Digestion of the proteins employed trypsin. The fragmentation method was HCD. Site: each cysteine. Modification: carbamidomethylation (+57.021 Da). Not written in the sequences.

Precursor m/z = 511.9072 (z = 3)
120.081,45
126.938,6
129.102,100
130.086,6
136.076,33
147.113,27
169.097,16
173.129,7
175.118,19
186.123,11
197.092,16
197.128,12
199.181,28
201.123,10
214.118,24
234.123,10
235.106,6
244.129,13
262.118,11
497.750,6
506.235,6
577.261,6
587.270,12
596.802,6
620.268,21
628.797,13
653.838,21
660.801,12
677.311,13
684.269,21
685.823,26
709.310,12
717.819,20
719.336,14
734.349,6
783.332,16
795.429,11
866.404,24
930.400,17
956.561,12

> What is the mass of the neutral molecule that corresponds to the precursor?
Neutral mass = 3 × (m/z − 1.00728) = 1532.700 Da.

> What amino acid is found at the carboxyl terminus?
Lysine, i.e. K.

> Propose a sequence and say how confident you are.
VNFDKFVNEM(ox)M(ox)K 0.99

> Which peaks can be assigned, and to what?
129.102 y1-H2O, 120.081 immonium F, 147.113 y1, 685.823 y11-CH4SO 2+, 214.118 b2, 866.404 y7-CH4SO, 620.268 y5-CH4SO, 684.269 y5, 717.819 y11 2+, 930.400 y7, 783.332 y6, 197.092 b2-NH3, 719.336 y6-CH4SO, 628.797 y10-CH4SO 2+, 660.801 y10 2+, 587.270 y9 2+, 709.310 y11-NH3 2+, 186.123 a2, 130.086 y1-NH3, 734.349 b6-NH3, 506.235 precursor-NH3 3+

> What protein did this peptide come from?
Calmodulin (calA, A0A2B4SCR9), residues 139 to 150.

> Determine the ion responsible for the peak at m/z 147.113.
m/z 147.113 = y1; the last residue (K), charge 1+.